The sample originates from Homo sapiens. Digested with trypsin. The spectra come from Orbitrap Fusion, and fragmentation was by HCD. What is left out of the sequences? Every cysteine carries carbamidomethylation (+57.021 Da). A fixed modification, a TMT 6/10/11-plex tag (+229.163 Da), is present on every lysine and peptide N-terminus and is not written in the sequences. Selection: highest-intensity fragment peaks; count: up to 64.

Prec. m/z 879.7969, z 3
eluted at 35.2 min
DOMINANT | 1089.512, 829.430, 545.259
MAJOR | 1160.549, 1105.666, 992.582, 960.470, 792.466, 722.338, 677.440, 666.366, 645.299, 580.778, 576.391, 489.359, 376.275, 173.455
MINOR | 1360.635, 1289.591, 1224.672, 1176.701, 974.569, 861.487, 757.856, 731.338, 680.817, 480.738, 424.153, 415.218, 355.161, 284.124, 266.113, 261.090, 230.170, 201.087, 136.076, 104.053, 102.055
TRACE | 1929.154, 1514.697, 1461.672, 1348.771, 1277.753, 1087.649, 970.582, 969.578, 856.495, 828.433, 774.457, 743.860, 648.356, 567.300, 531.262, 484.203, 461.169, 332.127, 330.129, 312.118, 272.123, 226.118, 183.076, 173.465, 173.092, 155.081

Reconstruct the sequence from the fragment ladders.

The precursor m/z of 879.7969 at charge 3+ translates to a neutral mass of 2636.369 Da.

Starting from water plus a proton (19.018), the y series reads from the C-terminus:
y1 376.275: +357.257 = K(+229.16)
y2 489.359: +113.084 = L/I
y3 576.391: +87.032 = S
y4 677.440: +101.049 = T
y5 792.466: +115.026 = D
y7 992.582: +200.116 = maybe L/I + S, or T + V; order not shown
y8 1105.666: +113.084 = L/I
y9 1176.701: +71.035 = A
y10 1277.753: +101.052 = T
Remainder from the last y ion to MH+: 1359.62 = a gap (residues unknown)

We read the b series from the N-terminus, starting from a proton (1.007):
b 567.300: +566.293 = a gap (residues unknown)
b 666.366: +99.066 = V
b 829.430: +163.064 = Y
b 960.470: +131.040 = M
b 1089.512: +129.042 = E
b 1160.549: +71.037 = A
b 1289.591: +129.042 = E
b 1360.635: +71.044 = A
b 1461.672: +101.037 = T

Sequence with mass gaps: [566.293]VYMEAEATAL[200.116]DTSLK. Any L could be I.

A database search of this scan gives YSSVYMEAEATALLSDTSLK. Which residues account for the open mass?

566.293: [+229.1629]-YSS, 566.290 by calculation
200.116: LS, 200.116 by calculation
The peptide's calculated mass is 2636.366 Da.

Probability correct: 99%
Ions assigned:
| m/z | ion |
|---|---|
| 102.055 | immonium E |
| 104.053 | immonium M |
| 136.076 | immonium Y |
| 155.081 | internal AT-H2O |
| 173.092 | internal AT |
| 183.076 | internal EA-H2O |
| 201.087 | internal EA |
| 230.170 | cleaved tag |
| 261.090 | internal ME |
| 272.123 | internal AEA |
| 312.118 | internal EAE-H2O |
| 330.129 | internal EAE |
| 332.127 | internal MEA |
| 376.275 | y1 |
| 424.153 | internal YME |
| 461.169 | internal MEAE |
| 489.359 | y2 |
| 567.300 | b3 |
| 576.391 | y3 |
| 648.356 | b4-H2O |
| 666.366 | b4 |
| 677.440 | y4 |
| 774.457 | y5-H2O |
| 792.466 | y5 |
| 829.430 | b5 |
| 861.487 | y6-H2O |
| 960.470 | b6 |
| 974.569 | y7-H2O |
| 992.582 | y7 |
| 1087.649 | y8-H2O |
| 1089.512 | b7 |
| 1105.666 | y8 |
| 1160.549 | b8 |
| 1176.701 | y9 |
| 1277.753 | y10 |
| 1289.591 | b9 |
| 1360.635 | b10 |
| 1461.672 | b11 |
| 1514.697 | b12-H2O |